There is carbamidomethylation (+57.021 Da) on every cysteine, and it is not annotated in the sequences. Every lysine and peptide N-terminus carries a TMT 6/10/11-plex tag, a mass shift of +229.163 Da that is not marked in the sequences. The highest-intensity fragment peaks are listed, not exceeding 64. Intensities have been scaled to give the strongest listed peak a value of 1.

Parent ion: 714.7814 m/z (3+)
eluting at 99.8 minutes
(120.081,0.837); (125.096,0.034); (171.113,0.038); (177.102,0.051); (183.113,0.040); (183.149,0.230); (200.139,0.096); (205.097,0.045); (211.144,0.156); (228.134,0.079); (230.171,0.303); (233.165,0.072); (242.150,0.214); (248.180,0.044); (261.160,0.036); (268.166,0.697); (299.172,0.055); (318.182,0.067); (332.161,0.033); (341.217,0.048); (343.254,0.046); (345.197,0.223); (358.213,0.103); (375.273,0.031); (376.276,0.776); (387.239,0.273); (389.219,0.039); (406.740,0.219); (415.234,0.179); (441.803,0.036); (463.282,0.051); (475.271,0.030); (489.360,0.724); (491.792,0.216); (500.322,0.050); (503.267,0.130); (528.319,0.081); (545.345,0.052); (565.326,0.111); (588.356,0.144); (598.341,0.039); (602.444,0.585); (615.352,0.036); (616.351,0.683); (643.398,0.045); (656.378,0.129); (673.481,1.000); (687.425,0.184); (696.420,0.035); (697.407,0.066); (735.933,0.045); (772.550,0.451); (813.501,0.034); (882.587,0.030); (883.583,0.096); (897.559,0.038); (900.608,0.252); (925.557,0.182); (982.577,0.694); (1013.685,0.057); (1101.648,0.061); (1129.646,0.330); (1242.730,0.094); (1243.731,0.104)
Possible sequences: {"N(+0.98)GTIVPLGFLQVALLK": 0.99}
Precursor mass error: -0.3 ppm | Explained intensity: 85% | Bond coverage: 12 of 15
Fragment ions: y4 (673.481) | imm F (120.081) | y1 (376.276) | y2 (489.360) | PLG internal (268.166) | b8 (982.577) | b4 (616.351) | y3 (602.444) | y5 (772.550) | b9 (1129.646) | cleaved tag (230.171) | y6 (900.608) | PL-CO internal (183.149) | b1 (345.197) | LQ internal (242.150) | b7 (925.557) | PLGF internal (415.234) | PL internal (211.144) | a4 (588.356) | b3 (503.267) | PLGFLQ internal (656.378) | b10 M+1 (1243.731) | y6-NH3 (883.583) | QV-CO internal (200.139) | b10 (1242.730) | PLGFL internal (528.319) | QV internal (228.134) | FL-CO internal (233.165) | LGF internal (318.182) | b5-H2O (697.407) | a9 (1101.648) | y7 (1013.685) | QVA internal (299.172) | GF-CO internal (177.102) | LQV internal (341.217) | GF internal (205.097) | b4-H2O (598.341) | FLQ internal (389.219) | a7 (897.559) | LG internal (171.113) | FL internal (261.160) | a3 (475.271)

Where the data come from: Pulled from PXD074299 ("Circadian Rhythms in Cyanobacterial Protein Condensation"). The origin of the sample is Synechococcus elongatus PCC 7942 = FACHB-805. Recorded for this sample: strain: PCC 7942; time: dusk; extract: soluble supernatant fraction. The proteins had been digested by trypsin. Peptides were fragmented with HCD and the spectra were recorded on Orbitrap Fusion Lumos.